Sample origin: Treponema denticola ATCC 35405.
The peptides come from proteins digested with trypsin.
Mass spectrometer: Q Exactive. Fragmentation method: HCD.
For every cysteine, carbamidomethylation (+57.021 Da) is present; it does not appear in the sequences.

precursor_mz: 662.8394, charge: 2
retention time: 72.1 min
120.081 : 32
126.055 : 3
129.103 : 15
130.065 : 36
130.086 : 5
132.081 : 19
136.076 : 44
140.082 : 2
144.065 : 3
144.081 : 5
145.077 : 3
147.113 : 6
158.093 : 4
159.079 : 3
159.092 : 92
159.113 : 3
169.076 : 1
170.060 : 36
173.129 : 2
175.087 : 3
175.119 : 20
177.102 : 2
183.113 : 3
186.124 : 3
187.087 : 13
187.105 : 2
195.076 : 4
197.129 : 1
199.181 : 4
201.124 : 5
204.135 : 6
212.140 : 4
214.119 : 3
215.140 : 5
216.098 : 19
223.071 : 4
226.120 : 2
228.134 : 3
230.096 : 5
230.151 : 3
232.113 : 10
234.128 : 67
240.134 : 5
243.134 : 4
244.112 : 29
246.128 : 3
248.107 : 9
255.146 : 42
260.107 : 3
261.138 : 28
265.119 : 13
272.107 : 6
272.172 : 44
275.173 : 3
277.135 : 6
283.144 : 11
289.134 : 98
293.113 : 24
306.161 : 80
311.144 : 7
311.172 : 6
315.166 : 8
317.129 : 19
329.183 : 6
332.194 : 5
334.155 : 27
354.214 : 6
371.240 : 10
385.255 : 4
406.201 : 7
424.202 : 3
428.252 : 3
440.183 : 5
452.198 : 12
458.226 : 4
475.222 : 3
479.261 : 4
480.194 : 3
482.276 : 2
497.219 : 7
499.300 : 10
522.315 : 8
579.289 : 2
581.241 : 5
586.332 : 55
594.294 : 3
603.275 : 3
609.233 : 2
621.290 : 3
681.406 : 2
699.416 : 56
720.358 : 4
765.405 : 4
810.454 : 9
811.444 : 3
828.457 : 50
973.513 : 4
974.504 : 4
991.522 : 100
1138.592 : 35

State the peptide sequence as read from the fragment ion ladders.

For the precursor at m/z 662.8394 in charge state 2+, the neutral mass is 1323.664 Da.

Take water plus a proton (19.018) as the start and read the y series from the C-terminus:
y1 175.119: +156.101 = R
y2 272.172: +97.053 = P
y3 371.240: +99.068 = V
y4 499.300: +128.060 = Q
y5 586.332: +87.032 = S
y6 699.416: +113.084 = L/I
y7 828.457: +129.041 = E
y8 991.522: +163.065 = Y
y9 1138.592: +147.070 = F
Between the last y ion and the whole peptide (MH+): 186.08 = W

b ladder as read from the N-terminus, with a proton (1.007) as the base:
b2 334.155: +333.148 = a gap that could be F + W
b3 497.219: +163.064 = Y

Result: WFYEISQVPR, 1323.661 Da (calculated). The ladders do not distinguish L from I.

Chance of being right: 0.99
Peak labels:
F immonium: 120.081
Y immonium: 136.076
y1-17: 158.093
W immonium: 159.092
int IS-28: 173.129
y1: 175.119
int IS-18: 183.113
int VP: 197.129
int IS: 201.124
int EI-28: 215.140
int SQ: 216.098
int QV: 228.134
int EI: 243.134
y2-17: 255.146
int YE-28: 265.119
y2: 272.172
int YE: 293.113
a2: 306.161
int ISQ-18: 311.172
int SQV: 315.166
int ISQ: 329.183
b2: 334.155
y3-17: 354.214
y3: 371.240
int YEI: 406.201
int ISQV: 428.252
int FYE: 440.183
int EISQ: 458.226
y4-17: 482.276
b3: 497.219
y4: 499.300
y5: 586.332
y6-18: 681.406
y6: 699.416
y7-18: 810.454
y7: 828.457
y8-18: 973.513
y8-17: 974.504
y8: 991.522
y9: 1138.592
Likely interfering peptide: ASVNWGIDFGAGK, 2+, precursor 661.33. Ions: y1 147.113, b2 159.079, y2 204.135, y3 275.173, y4 332.194, y5 479.261, y6 594.294